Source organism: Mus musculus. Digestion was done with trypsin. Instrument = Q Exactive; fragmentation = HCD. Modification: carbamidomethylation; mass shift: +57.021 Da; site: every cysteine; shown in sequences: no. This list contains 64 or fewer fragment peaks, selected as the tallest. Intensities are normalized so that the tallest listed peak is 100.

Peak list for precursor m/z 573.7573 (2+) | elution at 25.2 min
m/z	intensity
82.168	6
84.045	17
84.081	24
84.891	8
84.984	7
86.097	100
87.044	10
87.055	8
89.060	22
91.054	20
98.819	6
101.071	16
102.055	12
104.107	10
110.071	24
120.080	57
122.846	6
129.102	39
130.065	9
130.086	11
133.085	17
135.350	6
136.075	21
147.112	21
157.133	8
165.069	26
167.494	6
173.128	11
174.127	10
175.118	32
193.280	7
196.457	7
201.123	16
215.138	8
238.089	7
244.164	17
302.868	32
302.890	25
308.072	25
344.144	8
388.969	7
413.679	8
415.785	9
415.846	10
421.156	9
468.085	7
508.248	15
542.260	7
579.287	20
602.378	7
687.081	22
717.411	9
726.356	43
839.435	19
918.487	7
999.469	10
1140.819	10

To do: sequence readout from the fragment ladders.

Precursor neutral mass is 1145.500 Da (m/z 573.7573, charge state 2+).

y-ion ladder, read starting at the C-terminus, from H2O plus a proton (19.018):
y1 175.118: +156.100 = R
y ion 508.248: +333.130 = a gap, perhaps F + W, or M(+15.99) + W
y ion 579.287: +71.039 = A
y ion 726.356: +147.069 = F
y ion 839.435: +113.079 = L/I
y ion 999.469: +160.034 = C(+57.02)
Taking the last y ion from MH+ leaves 147.04 = M(+15.99)

b ions, from the N-terminus, starting at a proton (1.007):
b2 308.072: +307.065 = a gap, perhaps C(+57.02) + M(+15.99)
b3 421.156: +113.084 = L/I

Partial sequence: M[Oxidation]CLFA[333.130]R. Each L may be isoleucine.

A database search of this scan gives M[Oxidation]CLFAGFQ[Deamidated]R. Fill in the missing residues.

Gap 333.130 -> GFQ[Deamidated] (333.132)
The peptide's calculated mass is 1145.500 Da.

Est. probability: 95%
Peak annotations:
ion	m/z
immonium L/I	86.10
immonium F	120.08
y1	175.12
b2	308.07
b3	421.16
y4	508.25
y5	579.29
y6	726.36
y7	839.44
y8	999.47